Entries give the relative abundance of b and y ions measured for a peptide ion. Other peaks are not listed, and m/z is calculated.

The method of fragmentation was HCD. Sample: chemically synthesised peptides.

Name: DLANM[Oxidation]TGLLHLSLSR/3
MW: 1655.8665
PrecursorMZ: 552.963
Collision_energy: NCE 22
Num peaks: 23
175.12 3 y1
229.12 279 b2
262.15 5 y2
300.16 88 b3
356.71 19 y6 2+
375.24 5 y3
413.25 12 y7 2+
414.20 16 b4
462.27 20 y4
469.79 16 y8 2+
498.30 67 y9 2+
541.77 6 b10 2+
548.83 137 y10 2+
561.23 21 b5
575.35 21 y5
598.31 4 b11 2+
622.34 141 y11 2+
679.37 499 y12 2+
712.41 22 y6
714.89 999 y13 2+
719.30 2 b7
825.49 9 y7
1096.65 7 y10

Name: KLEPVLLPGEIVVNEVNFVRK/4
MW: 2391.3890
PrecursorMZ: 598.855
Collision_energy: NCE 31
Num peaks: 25
147.11 29 y1
242.19 21 b2
303.21 35 y2
340.72 32 b6 2+
371.23 48 b3
381.73 23 y6 2+
468.28 38 b4
533.97 954 y14 3+
549.35 43 y4
552.81 77 y9 2+
567.35 221 b5
571.66 25 y15 3+
602.35 125 y10 2+
658.89 66 y11 2+
663.39 102 y5
680.43 710 b6
723.41 89 y12 2+
751.92 167 y13 2+
762.46 28 y6
793.52 376 b7
800.45 999 y14 2+
856.99 39 y15 2+
1005.55 90 y8
1104.62 100 y9
1203.68 68 y10

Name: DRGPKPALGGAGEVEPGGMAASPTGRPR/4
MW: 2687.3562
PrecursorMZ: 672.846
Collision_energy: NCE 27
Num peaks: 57
175.12 10 y1
272.14 48 b2
272.17 28 y2
277.66 8 b5 2+
326.18 45 b6 2+
329.16 17 b3
342.20 32 y6 2+
361.70 161 b7 2+
385.72 27 y7 2+
418.24 528 b8 2+
418.88 200 y13 3+
421.24 26 y8 2+
426.21 15 b4
446.75 169 b9 2+
456.75 45 y9 2+
475.26 115 b10 2+
494.92 4 y15 3+
510.78 357 b11 2+
522.27 13 y10 2+
539.29 88 b12 2+
549.28 12 b18 3+
550.79 20 y11 2+
554.30 195 b5
579.30 52 y12 2+
592.96 5 b19 3+
603.81 307 b13 2+
616.64 7 b20 3+
618.64 12 y20 3+
627.82 999 y13 2+
651.36 7 b6
653.35 208 b14 2+
656.33 38 y21 3+
683.39 39 y6
692.34 371 y14 2+
712.36 109 y23 3+
717.87 283 b15 2+
722.39 58 b7
741.88 313 y15 2+
770.43 12 y7
794.91 7 b17 2+
806.40 124 y16 2+
806.40 124 b26 3+
806.42 124 y26 3+
823.42 40 b18 2+
834.91 428 y17 2+
841.46 8 y8
870.43 102 y18 2+
888.94 15 b19 2+
892.50 13 b9
898.94 178 y19 2+
924.46 9 b20 2+
927.45 396 y20 2+
949.52 10 b10
983.99 75 y21 2+
1019.51 20 y22 2+
1206.62 18 b13
1434.73 17 b15

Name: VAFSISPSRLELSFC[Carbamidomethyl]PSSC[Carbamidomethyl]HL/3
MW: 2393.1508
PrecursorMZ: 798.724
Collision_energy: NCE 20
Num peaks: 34
171.11 197 b2
269.16 17 y2
318.18 122 b3
350.66 80 y6 2+
405.21 130 b4
429.19 14 y3
430.67 95 y7 2+
504.21 50 y8 2+
516.22 21 y4
518.30 115 b5
547.72 40 y9 2+
594.32 71 b11 2+
604.27 50 y10 2+
605.33 59 b6
650.87 53 b12 2+
694.38 89 b13 2+
700.31 543 y6
767.92 33 b14 2+
789.41 38 b8
847.93 112 b15 2+
860.34 219 y7
895.42 457 y15 2+
938.94 999 y16 2+
995.48 286 y17 2+
1007.41 61 y8
1039.00 395 y18 2+
1094.44 86 y9
1112.53 288 y19 2+
1148.05 70 y20 2+
1187.64 45 b11
1207.52 40 y10
1300.73 29 b12
1387.76 49 b13
1534.83 17 b14

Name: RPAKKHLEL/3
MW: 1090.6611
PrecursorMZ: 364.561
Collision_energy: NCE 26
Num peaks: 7
132.10 580 y1
254.16 151 b2
325.20 173 b3
359.73 282 b6 2+
416.27 654 b7 2+
453.29 144 b4
480.79 999 b8 2+

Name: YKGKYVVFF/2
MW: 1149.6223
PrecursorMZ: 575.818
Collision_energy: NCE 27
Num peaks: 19
166.09 444 y1
292.17 209 b2
313.15 999 y2
349.19 27 b3
370.21 32 b6 2+
412.22 35 y3
419.74 133 b7 2+
477.28 67 b4
493.28 462 b8 2+
494.29 197 y8 2+
511.29 10 y4
640.35 51 b5
674.35 15 y5
739.41 285 b6
802.45 12 y6
838.48 870 b7
859.47 521 y7
985.55 308 b8
987.57 50 y8

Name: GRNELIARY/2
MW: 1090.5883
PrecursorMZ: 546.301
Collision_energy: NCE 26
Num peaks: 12
182.08 301 y1
214.13 197 b2
338.18 110 y2
409.22 186 y3
455.76 999 b8 2+
457.22 406 b4
522.30 212 y4
570.30 192 b5
635.39 525 y5
683.38 347 b6
764.43 127 y6
878.47 488 y7

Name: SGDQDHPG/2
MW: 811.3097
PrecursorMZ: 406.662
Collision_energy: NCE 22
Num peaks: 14
145.06 657 b2
173.09 395 y2
260.09 322 b3
277.12 130 y5 2+
310.15 126 y3
334.64 233 y6 2+
363.15 164 y7 2+
388.15 51 b4
425.18 464 y4
503.17 19 b5
553.24 403 y5
640.23 182 b6
668.26 999 y6
725.28 657 y7

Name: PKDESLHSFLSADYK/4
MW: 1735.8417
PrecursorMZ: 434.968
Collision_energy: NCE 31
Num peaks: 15
147.11 675 y1
226.15 219 b2
298.82 65 b8 3+
310.18 999 y2
404.20 367 b7 2+
425.20 578 y3
447.72 639 b8 2+
496.24 518 y4
521.25 853 b9 2+
577.80 367 b10 2+
583.27 707 y5
621.31 108 b11 2+
670.34 108 b6
696.36 93 y6
807.40 75 b7

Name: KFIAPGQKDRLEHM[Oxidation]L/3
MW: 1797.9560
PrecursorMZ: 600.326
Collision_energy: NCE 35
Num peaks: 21
132.10 178 y1
276.17 221 b2
279.14 271 y2
389.25 157 b3
416.20 188 y3
460.29 180 b4
493.28 23 b9 2+
545.24 28 y4
621.82 102 y10 2+
670.34 999 y11 2+
692.39 102 b12 2+
705.86 490 y12 2+
760.92 122 b13 2+
762.40 273 y13 2+
814.42 55 y6
835.94 185 y14 2+
929.45 64 y7
1057.55 40 y8
1185.60 23 y9
1242.63 27 y10
1339.68 46 y11

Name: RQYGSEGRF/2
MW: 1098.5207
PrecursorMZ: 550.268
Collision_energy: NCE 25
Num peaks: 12
166.09 125 y1
285.17 58 b2
379.21 999 y3
448.23 77 b3
467.73 781 b8 2+
505.25 53 b4
592.28 123 b5
652.30 52 y6
721.33 953 b6
778.35 70 b7
815.37 67 y7
943.43 255 y8

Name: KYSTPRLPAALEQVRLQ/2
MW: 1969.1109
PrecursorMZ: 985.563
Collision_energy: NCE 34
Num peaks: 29
147.08 580 y1
260.16 312 y2
292.17 138 b2
379.20 58 b3
416.26 133 y3
480.25 92 b4
515.33 95 y4
562.82 52 y10 2+
599.85 70 b11 2+
643.39 374 y5
664.37 169 b12 2+
728.40 343 b13 2+
733.40 204 b6
745.94 510 y13 2+
772.43 55 y6
777.94 192 b14 2+
796.47 98 y14 2+
839.98 139 y15 2+
846.48 118 b7
855.99 999 b15 2+
885.52 98 y7
912.53 310 b16 2+
956.55 125 y8
1027.59 99 y9
1085.61 124 b10
1124.64 936 y10
1198.69 121 b11
1237.73 313 y11
1327.74 366 b12